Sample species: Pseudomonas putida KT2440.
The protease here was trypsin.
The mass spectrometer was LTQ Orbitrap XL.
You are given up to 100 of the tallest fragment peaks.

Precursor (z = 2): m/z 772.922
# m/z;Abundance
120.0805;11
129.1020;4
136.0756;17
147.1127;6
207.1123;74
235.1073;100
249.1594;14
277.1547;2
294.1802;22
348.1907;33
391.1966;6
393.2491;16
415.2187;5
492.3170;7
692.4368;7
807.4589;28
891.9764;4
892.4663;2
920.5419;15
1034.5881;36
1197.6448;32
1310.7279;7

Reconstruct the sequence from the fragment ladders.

The neutral mass is 1543.829 Da for the 2+ precursor at m/z 772.922.

y series (read from the C-terminus; start 19.018, water plus a proton):
y1 147.1127: +128.0949 = K
y2 294.1802: +147.0675 = F
y3 393.2491: +99.0689 = V
y4 492.3170: +99.0679 = V
y6 692.4368: +200.1198 = a gap (could be L/I + S, or T + V, in either order)
y7 807.4589: +115.0221 = D
y8 920.5419: +113.0830 = L/I
y9 1034.5881: +114.0462 = N
y10 1197.6448: +163.0567 = Y
y11 1310.7279: +113.0831 = L/I
Delta mass, final y ion to intact peptide (MH+): 234.11 = a gap (could be A + Y, or F + S, or H + P, in either order)

The b ladder begins at 1.007 (a proton) and is read from the N-terminus:
b2 235.1073: +234.1000 = a gap (could be A + Y, or F + S, or H + P, in either order)
b3 348.1907: +113.0834 = L/I

Partial sequence: (234.1000 Da)LYNLD(200.1198 Da)VVFK. Mass does not tell L from I, so L stands for either.

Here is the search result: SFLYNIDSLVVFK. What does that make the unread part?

Gap 234.1000 -> SF (234.100)
Gap 200.1198 -> SL (200.116)
Calculated mass 1543.829 Da; observed 1543.829 Da.

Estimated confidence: 99%
Assignments: [(120.08, "Imm-F"), (129.10, "y(1)-H2O"), (136.08, "Imm-Y"), (147.11, "y(1)"), (207.11, "a(2)"), (235.11, "b(2)"), (277.15, "y(2)-NH3"), (294.18, "y(2)"), (348.19, "b(3)"), (391.20, "internal-LYN"), (393.25, "y(3)"), (415.22, "internal-DSLV"), (492.32, "y(4)"), (692.44, "y(6)"), (807.46, "y(7)"), (920.54, "y(8)"), (1034.59, "y(9)"), (1197.64, "y(10)"), (1310.73, "y(11)")]